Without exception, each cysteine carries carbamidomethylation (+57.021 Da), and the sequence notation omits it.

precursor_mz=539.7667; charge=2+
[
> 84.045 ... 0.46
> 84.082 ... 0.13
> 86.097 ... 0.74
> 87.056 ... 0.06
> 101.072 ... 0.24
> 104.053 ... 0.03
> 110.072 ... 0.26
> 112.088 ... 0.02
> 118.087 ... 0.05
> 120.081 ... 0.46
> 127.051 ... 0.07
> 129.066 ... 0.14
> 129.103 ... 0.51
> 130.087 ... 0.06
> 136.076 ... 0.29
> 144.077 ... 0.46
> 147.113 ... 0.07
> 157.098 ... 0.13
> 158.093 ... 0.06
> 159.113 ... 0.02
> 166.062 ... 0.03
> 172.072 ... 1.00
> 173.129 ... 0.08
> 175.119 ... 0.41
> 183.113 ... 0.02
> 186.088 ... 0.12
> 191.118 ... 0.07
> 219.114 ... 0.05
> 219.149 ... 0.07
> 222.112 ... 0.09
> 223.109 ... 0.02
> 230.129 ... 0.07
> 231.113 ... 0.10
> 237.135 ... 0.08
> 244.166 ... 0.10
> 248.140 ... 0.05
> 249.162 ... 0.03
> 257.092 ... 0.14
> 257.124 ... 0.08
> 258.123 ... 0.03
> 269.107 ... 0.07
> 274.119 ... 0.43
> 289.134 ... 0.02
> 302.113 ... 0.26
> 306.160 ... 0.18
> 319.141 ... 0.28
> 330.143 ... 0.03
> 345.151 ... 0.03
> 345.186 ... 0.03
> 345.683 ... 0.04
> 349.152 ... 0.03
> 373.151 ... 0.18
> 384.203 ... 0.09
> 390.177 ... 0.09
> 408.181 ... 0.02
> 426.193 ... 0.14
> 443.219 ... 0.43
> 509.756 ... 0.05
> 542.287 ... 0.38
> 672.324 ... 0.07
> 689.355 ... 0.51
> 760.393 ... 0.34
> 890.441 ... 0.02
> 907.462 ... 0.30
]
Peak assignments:
y1 +R 175.119
y2 +M 306.160
y3 +H 443.219
y4 +V 542.287
y5 +F 689.355
y5^2 345.186
y6 +A 760.393
y7 +F 907.462
b1 +(carb)-Q 172.072
b2 +F 319.141
b3 +A 390.177
y1-NH3 158.093
y2-NH3 289.134
y3-NH3 426.193
y5-NH3 672.324
y7-NH3 890.441
b2-NH3 302.113
b3-NH3 373.151
a1 144.077
int FA-CO 191.118
int FA 219.114
int VH 237.135
int HM 269.107
int FVH 384.203
Q-NH3 immonium 84.045
Q immonium 101.072
M immonium 104.053
H immonium 110.072
R-NH3 immonium 112.088
F immonium 120.081
Best candidate: (carb)-QFAFVHMR
Confidence: 0.99
Mods: carbamylation on the N-terminus; Mass error: +1.0 ppm; Bond coverage: 7 of 7; From protein: RNA-binding protein 14 (RBM14, Q96PK6); Taxon: Homo sapiens; Neutral mass: 1077.519 Da

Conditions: Species of origin: Homo sapiens. The sample: material: lung tissue; clinical group: lung squamous cell carcinoma tumor; method: label-free LC-MS/MS, Q Exactive, basic reversed-phase fractionation; fraction: bRPLC fraction 03. Proteins were digested with trypsin. Spectra were acquired by HCD fragmentation.